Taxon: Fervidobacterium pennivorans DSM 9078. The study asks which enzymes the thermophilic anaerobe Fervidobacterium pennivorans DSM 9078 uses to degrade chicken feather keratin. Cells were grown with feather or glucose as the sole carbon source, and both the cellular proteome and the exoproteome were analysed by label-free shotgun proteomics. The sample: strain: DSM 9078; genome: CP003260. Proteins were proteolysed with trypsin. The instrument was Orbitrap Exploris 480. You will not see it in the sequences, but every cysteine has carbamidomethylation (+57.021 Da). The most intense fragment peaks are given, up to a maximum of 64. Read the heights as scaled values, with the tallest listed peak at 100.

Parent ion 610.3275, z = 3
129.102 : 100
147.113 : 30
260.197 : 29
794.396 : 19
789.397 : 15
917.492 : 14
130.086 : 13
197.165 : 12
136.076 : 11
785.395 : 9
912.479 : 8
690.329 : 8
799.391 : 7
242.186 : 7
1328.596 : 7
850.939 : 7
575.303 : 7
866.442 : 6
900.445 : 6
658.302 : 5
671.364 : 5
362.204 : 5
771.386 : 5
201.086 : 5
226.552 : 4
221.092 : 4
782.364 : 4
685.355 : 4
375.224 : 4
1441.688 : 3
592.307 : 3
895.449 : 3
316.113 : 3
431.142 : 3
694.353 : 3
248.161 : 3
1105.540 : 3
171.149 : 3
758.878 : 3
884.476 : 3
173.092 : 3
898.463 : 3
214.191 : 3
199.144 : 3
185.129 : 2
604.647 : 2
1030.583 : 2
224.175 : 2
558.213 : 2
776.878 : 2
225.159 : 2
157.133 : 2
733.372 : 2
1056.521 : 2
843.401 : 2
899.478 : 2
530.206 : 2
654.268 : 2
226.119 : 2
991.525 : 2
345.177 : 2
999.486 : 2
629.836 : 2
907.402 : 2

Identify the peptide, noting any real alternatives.
KIAEENNIKVDAEDIK
Match probability: 0.99
Lower-ranked matches: -

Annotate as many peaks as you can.
129.10: y1-H2O; 130.09: y1-NH3; 147.11: y1; 157.13: IA-CO internal; 173.09: AE-CO internal; 185.13: IA internal; 201.09: AE internal; 214.19: a2; 224.18: b2-H2O; 225.16: b2-NH3; 242.19: b2; 260.20: y2; 316.11: DAE internal; 375.22: y3; 431.14: DAED internal; 575.30: y5; 604.65: p-NH3 3+; 629.84: y11 2+; 685.36: b6; 690.33: y6; 694.35: y12 2+; 758.88: y13 2+; 771.39: y7-H2O; 776.88: b14-NH3 2+; 782.36: b7-NH3; 785.40: b14 2+; 789.40: y7; 794.40: y14 2+; 799.39: b7; 850.94: y15 2+; 895.45: b8-NH3; 899.48: y8-H2O; 912.48: b8; 917.49: y8; 1030.58: y9

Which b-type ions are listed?
b2, b6, b7, b8 and b14.

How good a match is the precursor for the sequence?
Calculated m/z: 610.3265; error: +1.6 ppm.

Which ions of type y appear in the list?
y1, y2, y3, y5, y6, y7, y8, y9, y11, y12, y13, y14 and y15.